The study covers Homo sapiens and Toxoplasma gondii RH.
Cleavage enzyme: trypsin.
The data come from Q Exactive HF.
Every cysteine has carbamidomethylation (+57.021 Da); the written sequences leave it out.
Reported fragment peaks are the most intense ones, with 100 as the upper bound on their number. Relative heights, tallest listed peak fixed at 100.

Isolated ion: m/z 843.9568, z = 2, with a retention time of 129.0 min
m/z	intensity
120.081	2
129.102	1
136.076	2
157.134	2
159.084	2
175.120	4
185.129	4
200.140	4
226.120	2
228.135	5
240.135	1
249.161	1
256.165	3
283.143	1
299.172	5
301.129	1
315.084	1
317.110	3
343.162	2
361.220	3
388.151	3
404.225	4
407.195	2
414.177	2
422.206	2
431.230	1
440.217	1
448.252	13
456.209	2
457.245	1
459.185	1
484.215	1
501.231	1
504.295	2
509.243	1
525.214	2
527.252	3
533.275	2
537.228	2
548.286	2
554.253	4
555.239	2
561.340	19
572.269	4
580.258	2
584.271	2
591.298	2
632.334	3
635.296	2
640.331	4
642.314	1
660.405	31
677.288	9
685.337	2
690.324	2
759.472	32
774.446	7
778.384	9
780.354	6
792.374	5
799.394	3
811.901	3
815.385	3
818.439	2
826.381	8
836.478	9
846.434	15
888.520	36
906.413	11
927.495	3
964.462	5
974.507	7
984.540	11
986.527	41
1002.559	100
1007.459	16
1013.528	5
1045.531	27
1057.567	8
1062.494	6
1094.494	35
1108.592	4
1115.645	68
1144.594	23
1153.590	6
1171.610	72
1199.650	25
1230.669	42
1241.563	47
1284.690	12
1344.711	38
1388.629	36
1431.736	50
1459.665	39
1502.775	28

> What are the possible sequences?
- IAASNDLNEVVISSVR: very high, 99%

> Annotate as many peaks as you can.
157.134  a2
175.120  y1
185.129  b2
256.165  b3
317.110  SND internal
343.162  NDL internal
361.220  y3
431.230  y4-NH3
440.217  b5-NH3
448.252  y4
457.245  b5
554.253  b6-H2O
555.239  b6-NH3
561.340  y5
572.269  b6
660.405  y6
759.472  y7
799.394  b8
888.520  y8
984.540  y9-H2O
1002.559  y9
1115.645  y10
1230.669  y11
1344.711  y12
1431.736  y13
1502.775  y14
Likely co-fragmented peptide: NIAFFSTNCVEGTAR (2+, m/z 843.90): b2 228.135, b3 299.172, y4 404.225, y6 632.334, y8 906.413, y9 1007.459, y10 1094.494, y11 1241.563, y12 1388.629, y13 1459.665